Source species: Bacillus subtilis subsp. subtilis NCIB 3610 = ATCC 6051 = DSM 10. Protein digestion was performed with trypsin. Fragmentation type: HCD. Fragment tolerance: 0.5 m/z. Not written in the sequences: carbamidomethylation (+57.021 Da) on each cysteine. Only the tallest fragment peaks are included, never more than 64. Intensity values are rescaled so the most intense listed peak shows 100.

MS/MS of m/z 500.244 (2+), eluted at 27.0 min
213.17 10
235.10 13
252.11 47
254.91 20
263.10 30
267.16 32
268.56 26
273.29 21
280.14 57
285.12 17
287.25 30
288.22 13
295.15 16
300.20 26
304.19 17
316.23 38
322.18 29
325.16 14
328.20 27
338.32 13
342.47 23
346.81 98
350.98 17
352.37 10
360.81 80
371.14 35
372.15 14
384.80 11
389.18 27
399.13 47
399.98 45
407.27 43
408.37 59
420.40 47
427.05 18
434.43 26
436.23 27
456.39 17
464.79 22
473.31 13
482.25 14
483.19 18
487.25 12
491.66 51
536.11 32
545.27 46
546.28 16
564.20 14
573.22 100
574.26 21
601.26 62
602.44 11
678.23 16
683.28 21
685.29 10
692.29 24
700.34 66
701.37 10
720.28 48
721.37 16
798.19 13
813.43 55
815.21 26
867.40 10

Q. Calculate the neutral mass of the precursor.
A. (m/z − 1.00728) × 2 = 998.473 Da.

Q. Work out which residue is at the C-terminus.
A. N (asparagine).

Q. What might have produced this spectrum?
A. ALHNHFFN, probability 99%

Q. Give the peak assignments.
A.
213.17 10 n/a
235.10 13 n/a
252.11 47 n/a
254.91 20 n/a
263.10 30 y2-17
267.16 32 n/a
268.56 26 n/a
273.29 21 n/a
280.14 57 y2
285.12 17 n/a
287.25 30 b5^2
288.22 13 n/a
295.15 16 n/a
300.20 26 n/a
304.19 17 b3-18
316.23 38 n/a
322.18 29 b3
325.16 14 n/a
328.20 27 n/a
338.32 13 n/a
342.47 23 n/a
346.81 98 n/a
350.98 17 n/a
352.37 10 n/a
360.81 80 b6^2
371.14 35 n/a
372.15 14 n/a
384.80 11 n/a
389.18 27 n/a
399.13 47 n/a
399.98 45 n/a
407.27 43 n/a
408.37 59 y6^2
420.40 47 n/a
427.05 18 y3
434.43 26 n/a
436.23 27 b4
456.39 17 n/a
464.79 22 y7^2
473.31 13 n/a
482.25 14 n/a
483.19 18 n/a
487.25 12 n/a
491.66 51 n/a
536.11 32 n/a
545.27 46 n/a
546.28 16 n/a
564.20 14 y4
573.22 100 b5
574.26 21 b5 iso1
601.26 62 n/a
602.44 11 n/a
678.23 16 y5
683.28 21 n/a
685.29 10 n/a
692.29 24 n/a
700.34 66 n/a
701.37 10 n/a
720.28 48 b6
721.37 16 b6 iso1
798.19 13 n/a
813.43 55 n/a
815.21 26 y6
867.40 10 b7

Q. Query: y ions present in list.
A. y2, y3, y4, y5, y6 and y7.